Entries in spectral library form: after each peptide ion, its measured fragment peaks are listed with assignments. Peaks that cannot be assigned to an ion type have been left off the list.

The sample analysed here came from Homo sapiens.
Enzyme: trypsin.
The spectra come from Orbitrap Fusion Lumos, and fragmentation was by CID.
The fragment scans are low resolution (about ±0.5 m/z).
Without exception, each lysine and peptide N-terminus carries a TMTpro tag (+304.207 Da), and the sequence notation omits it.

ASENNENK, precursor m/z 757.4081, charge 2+
376.1 14 b1
451.2 22 y1
463.1 9 b2
565.2 15 y2
592.2 13 b3
694.2 7 y3
706.3 9 b4
748.5 100 precursor-H2O²⁺
808.3 9 y4
820.2 6 b5
922.3 13 y5
949.3 19 b6
1063.4 10 b7
1064.6 4 b7 M+1
1138.4 24 y7
Reliability: high

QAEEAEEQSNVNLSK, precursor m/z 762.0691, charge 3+
451.2 22 y1
452.2 2 y1 M+1
504.2 2 b2
537.1 3 b7-H2O²⁺
538.2 45 y2
539.2 5 y2 M+1
546.2 6 b7²⁺
597.4 2 y8²⁺
610.2 4 b8²⁺
633.2 5 b3
651.3 10 y3
652.2 3 y3 M+1
653.8 11 b9²⁺
701.7 4 b10-H2O²⁺
726.3 3 y10²⁺
747.3 3 y4-H2O
748.3 8 y4-NH3
765.4 3 y4
766.4 2 y4 M+1
833.3 6 b5
834.3 2 b5 M+1
864.4 6 y5
874.0 100 b13²⁺
917.6 16 b14²⁺ or y14-H2O²⁺
962.3 13 b6
963.3 2 b6 M+1
978.5 2 y6
1091.4 8 b7
1219.4 6 b8
1306.4 2 b9
Reliability: high